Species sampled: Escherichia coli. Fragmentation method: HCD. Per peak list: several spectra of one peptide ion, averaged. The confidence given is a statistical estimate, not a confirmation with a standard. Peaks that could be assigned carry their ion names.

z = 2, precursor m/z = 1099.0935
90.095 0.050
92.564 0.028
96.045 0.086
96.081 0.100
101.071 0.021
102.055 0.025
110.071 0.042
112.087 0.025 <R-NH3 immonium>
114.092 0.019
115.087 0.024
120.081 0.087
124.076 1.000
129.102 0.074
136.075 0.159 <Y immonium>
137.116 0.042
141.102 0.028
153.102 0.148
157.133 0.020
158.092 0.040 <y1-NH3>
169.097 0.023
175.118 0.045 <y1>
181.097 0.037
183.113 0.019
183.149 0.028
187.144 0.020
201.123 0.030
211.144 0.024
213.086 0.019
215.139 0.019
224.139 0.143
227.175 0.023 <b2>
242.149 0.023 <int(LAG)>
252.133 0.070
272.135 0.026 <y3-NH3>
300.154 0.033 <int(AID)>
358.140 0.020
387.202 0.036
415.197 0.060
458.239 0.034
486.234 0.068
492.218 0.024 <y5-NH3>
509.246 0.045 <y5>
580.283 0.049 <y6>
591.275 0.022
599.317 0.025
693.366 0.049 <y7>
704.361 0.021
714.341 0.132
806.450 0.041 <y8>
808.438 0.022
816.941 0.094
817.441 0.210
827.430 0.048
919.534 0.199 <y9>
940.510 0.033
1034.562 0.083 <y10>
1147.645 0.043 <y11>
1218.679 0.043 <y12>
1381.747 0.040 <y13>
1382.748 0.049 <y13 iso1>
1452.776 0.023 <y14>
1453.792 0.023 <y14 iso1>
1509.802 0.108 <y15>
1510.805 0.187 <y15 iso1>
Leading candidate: ILASRM[Oxidation]GAYAIDLLLAGYGGR (99%)
Share of listed intensity explained: 31% | Bonds covered: 13 of 20 | Protein match: ATP-dependent 6-phosphofructokinase isozyme 1 (pfkA, P0A796) | Protein positions: 263-283 | Residues the ladder does not order: A3-M6, G17-G20